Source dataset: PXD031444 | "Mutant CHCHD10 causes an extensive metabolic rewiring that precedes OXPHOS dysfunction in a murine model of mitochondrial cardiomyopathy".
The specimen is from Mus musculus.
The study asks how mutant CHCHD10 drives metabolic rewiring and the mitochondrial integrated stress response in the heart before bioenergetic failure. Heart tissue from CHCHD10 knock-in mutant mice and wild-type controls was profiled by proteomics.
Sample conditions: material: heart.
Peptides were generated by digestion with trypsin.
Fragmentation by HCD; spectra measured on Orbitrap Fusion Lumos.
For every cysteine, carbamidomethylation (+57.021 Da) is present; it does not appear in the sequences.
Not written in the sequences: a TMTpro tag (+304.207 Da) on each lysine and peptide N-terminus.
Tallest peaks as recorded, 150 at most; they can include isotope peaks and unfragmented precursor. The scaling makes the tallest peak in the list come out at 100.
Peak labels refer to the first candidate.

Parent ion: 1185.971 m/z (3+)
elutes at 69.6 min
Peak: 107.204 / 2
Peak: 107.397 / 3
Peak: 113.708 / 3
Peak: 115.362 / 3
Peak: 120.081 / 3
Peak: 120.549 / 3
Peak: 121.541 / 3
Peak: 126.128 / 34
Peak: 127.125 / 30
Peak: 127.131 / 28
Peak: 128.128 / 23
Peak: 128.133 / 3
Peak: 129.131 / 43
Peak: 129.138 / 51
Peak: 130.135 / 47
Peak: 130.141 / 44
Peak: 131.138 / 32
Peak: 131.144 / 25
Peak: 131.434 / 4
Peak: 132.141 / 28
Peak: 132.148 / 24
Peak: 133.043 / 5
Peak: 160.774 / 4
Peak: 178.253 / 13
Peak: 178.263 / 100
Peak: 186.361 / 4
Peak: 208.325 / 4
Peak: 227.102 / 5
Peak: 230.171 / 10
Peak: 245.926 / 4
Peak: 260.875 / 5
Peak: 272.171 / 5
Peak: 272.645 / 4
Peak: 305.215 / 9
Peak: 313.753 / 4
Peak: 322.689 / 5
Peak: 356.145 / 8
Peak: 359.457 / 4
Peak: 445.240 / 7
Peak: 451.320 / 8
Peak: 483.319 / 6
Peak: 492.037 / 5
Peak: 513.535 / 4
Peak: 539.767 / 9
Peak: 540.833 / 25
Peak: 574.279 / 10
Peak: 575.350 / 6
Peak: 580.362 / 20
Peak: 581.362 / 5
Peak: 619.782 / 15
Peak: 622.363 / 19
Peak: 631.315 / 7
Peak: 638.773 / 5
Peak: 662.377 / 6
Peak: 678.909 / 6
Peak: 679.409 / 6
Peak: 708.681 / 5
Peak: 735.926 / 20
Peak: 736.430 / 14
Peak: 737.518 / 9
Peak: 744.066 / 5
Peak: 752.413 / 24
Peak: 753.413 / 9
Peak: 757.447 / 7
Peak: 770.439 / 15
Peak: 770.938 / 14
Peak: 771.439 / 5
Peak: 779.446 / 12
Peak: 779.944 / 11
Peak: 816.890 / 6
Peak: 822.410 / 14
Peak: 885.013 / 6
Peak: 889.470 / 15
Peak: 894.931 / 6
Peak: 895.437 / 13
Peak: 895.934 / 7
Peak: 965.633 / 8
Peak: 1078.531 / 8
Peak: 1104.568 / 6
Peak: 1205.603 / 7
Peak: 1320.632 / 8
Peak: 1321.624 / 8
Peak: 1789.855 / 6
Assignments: reporter at 126.128; reporter at 127.125; reporter at 127.131; reporter at 128.128; reporter at 128.133; reporter at 129.131; reporter at 129.138; reporter at 130.135; reporter at 130.141; reporter at 131.138; reporter at 131.144; reporter at 132.141; reporter at 132.148; intact tag at 305.215; internal PEE at 356.145; y5^2+ at 445.240; y1 at 451.320; b3^2+ at 483.319; b4^2+ at 540.833; y2 at 580.362; y2 M+1 at 581.362; b5^2+ at 622.363; b6^2+ at 678.909; b6^2+ M+1 at 679.409; b7^2+ at 735.926; b7^2+ M+1 at 736.430; b1 at 737.518; y4 at 752.413; y4 M+1 at 753.413; b8-H2O^2+ at 770.439; b8-H2O^2+ M+1 at 770.938; b8-H2O^2+ M+2 at 771.439; b8^2+ at 779.446; b8^2+ M+1 at 779.944; y5 at 889.470; y13^2+ at 894.931; b3 at 965.633; y7 at 1104.568; y8 at 1205.603; y9 at 1320.632
Top hit: KLDDYLNSPLPEEIDTNTHGDEK
How sure: very likely, 90%
Modifications: only the fixed ones
Bonds covered: 15 of 22
Source protein: Chloride intracellular channel protein 5 (Clic5, Q8BXK9)
Neutral mass: 3554.891 Da
Order not fixed by the main ion series: L2-D3, P9-L10, P11-I14, N17-T18, G20-D21